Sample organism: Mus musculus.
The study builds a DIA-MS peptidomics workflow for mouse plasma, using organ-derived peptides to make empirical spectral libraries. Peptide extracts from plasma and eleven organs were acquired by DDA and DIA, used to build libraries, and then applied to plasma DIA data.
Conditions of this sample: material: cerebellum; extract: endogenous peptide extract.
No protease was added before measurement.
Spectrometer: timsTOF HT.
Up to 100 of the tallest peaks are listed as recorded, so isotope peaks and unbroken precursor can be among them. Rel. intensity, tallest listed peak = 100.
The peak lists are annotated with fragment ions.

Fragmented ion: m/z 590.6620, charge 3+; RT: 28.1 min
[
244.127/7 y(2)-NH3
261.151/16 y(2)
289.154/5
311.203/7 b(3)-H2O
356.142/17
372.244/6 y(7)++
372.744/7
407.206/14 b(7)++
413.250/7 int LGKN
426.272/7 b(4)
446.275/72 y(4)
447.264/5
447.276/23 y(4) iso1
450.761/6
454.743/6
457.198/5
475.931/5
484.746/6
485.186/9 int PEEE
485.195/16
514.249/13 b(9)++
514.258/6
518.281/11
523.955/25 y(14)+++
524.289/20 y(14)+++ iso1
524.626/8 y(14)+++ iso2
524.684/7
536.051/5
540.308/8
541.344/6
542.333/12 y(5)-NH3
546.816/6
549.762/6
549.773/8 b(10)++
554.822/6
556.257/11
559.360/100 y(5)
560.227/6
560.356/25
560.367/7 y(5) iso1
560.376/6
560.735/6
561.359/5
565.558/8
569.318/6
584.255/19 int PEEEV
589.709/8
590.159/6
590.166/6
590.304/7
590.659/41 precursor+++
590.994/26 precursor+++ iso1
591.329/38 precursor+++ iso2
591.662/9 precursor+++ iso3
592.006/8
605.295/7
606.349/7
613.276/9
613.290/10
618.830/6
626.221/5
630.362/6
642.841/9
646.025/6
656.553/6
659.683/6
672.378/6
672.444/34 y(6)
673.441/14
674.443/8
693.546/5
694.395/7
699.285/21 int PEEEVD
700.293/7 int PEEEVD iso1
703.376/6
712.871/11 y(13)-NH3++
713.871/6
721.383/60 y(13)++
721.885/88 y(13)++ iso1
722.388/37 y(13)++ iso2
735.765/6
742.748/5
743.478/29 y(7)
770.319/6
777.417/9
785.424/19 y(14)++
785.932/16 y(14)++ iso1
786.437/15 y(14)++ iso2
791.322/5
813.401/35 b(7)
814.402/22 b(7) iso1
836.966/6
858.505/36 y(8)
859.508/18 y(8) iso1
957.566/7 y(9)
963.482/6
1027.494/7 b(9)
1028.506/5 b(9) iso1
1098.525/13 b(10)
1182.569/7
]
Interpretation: SLKPEEEVDALLGKNK
Est. probability: 0.99
Elemental formula: C77H132N20O27; Mass error: +4.0 ppm; Share of listed intensity explained: 70%; Backbone bonds with an ion: 10 of 15; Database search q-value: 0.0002; Species: Mus musculus